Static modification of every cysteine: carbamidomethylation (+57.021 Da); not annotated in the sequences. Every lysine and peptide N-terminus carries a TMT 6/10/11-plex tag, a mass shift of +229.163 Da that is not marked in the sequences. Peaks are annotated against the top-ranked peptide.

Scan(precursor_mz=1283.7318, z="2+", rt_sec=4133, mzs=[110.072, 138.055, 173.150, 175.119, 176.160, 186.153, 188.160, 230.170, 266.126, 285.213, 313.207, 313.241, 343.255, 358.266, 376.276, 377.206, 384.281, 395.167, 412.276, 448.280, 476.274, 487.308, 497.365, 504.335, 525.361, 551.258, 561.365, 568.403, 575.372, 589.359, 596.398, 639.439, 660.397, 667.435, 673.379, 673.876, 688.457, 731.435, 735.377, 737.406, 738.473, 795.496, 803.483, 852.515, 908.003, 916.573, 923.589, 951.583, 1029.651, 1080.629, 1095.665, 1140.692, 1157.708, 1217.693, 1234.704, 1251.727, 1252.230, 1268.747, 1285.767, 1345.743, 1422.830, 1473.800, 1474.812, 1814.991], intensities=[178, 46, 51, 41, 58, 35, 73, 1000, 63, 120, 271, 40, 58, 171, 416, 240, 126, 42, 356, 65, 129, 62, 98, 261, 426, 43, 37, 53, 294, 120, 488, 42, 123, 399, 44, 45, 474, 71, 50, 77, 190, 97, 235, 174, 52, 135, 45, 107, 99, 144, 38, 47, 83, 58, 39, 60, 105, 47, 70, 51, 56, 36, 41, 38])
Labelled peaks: 376.276 y(1); 504.335 y(2); 575.372 y(3); 688.457 y(4); 803.483 y(5); 916.573 y(6); 1029.651 y(7); 1157.708 y(8); 1285.767 y(9); 1422.830 y(10); 377.206 b(1); 476.274 b(2); 589.359 b(3); 660.397 b(4); 731.435 b(5); 358.266 y(1)-H2O; 487.308 y(2)-NH3; 1140.692 y(8)-NH3; 1268.747 y(9)-NH3; 412.276 b(2)-CH4SO; 525.361 b(3)-CH4SO; 596.398 b(4)-CH4SO; 667.435 b(5)-CH4SO; 738.473 b(6)-CH4SO; 795.496 b(7)-CH4SO; 852.515 b(8)-CH4SO; 951.583 b(9)-CH4SO; 1080.629 b(10)-CH4SO; 1217.693 b(11)-CH4SO; 1345.743 b(12)-CH4SO; 1473.800 b(13)-CH4SO; 1814.991 b(16)-CH4SO; 448.280 a(2); 561.365 a(3); 1251.727 precursor-CH4SO^2+; 395.167 int(EHQ); 110.072 Imm-H; 230.170 tag ion; 1252.230 precursor-CH4SO^2+ isotope; 1474.812 b(13)-CH4SO isotope
Best candidate: M(+15.99)VLAAAGGVEHQQLLDLAQK
Match probability: 0.99
Formula: C107[13C]8H194N28[15N]2O33S

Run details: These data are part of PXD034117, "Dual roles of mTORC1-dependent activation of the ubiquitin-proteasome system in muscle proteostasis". The sample was sourced from Mus musculus. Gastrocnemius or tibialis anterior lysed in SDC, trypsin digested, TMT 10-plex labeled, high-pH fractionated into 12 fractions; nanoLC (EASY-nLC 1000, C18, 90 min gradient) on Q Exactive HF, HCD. Experimental condition: material: skeletal muscle. The proteins were cleaved with trypsin. Acquisition was done on Q Exactive HF.